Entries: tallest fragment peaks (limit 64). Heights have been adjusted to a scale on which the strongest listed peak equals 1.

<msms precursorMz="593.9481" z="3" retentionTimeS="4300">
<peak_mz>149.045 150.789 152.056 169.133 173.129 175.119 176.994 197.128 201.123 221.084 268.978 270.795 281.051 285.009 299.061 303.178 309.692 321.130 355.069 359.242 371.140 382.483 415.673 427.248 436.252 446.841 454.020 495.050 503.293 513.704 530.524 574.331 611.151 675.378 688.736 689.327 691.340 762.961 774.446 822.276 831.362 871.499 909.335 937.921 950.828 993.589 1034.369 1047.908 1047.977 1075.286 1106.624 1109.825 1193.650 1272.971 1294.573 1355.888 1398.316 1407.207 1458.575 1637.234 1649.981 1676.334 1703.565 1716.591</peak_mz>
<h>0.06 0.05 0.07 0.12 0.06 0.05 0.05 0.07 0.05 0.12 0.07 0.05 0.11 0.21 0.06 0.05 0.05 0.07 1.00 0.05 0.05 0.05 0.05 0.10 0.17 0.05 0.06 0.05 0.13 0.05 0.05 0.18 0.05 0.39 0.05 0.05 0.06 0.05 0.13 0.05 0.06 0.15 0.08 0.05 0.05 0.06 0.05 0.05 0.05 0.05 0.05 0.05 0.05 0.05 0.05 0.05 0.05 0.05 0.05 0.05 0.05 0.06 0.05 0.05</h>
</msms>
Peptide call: WYDNGDSAPVTASLQR, probability 0.90
Modified residues: none
Chemical formula: C77H114N22O27
Calculated monoisotopic mass: 1778.8224 Da
Matched intensity: 26%
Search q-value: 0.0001
Protein: Peptidase M11 gametolysin domain-containing protein (CHLRE_03g144564v5, A8J363)
Measured neutral mass: 1778.822 Da
Fragment ions: 675.378: y6, 574.331: y5, 436.252: y8++, 871.499: y8, 774.446: y7, 503.293: y4, 427.248: y8-H2O++, 909.335: b8, 303.178: y2, 175.119: y1

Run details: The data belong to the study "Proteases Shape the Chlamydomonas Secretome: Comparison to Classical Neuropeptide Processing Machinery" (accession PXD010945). The sample was taken from Chlamydomonas reinhardtii. Conditions of this sample: material: soluble secretome of mating gametes; extract: SDS-PAGE gel slice, tryptic digest. Enzyme used for proteolysis: trypsin. Measured on Orbitrap Fusion.